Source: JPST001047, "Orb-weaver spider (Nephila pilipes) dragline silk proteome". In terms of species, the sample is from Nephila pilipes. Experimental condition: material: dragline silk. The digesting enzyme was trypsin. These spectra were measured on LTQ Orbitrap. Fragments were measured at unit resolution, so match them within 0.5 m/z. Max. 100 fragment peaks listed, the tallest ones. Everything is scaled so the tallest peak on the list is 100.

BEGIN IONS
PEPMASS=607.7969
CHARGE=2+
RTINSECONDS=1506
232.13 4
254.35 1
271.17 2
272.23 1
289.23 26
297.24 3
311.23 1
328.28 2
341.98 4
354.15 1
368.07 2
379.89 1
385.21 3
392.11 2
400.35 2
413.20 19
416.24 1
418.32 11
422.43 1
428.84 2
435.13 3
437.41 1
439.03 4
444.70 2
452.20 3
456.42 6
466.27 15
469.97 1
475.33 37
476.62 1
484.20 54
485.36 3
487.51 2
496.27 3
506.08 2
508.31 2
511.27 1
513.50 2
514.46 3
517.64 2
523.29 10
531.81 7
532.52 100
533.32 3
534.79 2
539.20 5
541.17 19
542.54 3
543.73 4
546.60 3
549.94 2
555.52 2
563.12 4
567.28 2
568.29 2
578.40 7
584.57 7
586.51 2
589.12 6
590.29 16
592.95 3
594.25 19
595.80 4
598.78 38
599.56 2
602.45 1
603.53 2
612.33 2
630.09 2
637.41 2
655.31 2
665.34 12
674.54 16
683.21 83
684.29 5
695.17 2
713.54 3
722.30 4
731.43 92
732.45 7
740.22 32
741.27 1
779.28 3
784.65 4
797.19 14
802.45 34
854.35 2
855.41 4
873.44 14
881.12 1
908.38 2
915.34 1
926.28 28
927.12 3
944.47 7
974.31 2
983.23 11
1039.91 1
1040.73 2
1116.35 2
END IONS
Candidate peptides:
* GAAAAAAGAAGGEGGR (0.99)
Calculated mass: 1213.5800 Da
Bonds covered: 10 of 15
Protein's organism: Nephila pilipes
Observed mass: 1213.579 Da
Residues the ladder does not order: G1-A4, G15-R16
Assignments: y(2) at 232.13, y(3) at 289.23, a(6) at 385.21, b(6) at 413.20, y(4) at 418.32, a(7) at 456.42, b(7)-H2O at 466.27, y(5) at 475.33, b(7) at 484.20, b(7) iso1 at 485.36, b(8)-H2O at 523.29, y(6) at 532.52, b(8) at 541.17, b(9)-H2O at 594.25, p-H2O++ at 598.78, b(10)-H2O at 665.34, y(8) at 674.54, b(10) at 683.21, b(10) iso1 at 684.29, b(11)-H2O at 722.30, y(9) at 731.43, y(9) iso1 at 732.45, b(11) at 740.22, b(11) iso1 at 741.27, b(12) at 797.19, y(10) at 802.45, y(11)-H2O at 855.41, y(11) at 873.44, b(13) at 926.28, b(13) iso1 at 927.12, y(12) at 944.47, b(14) at 983.23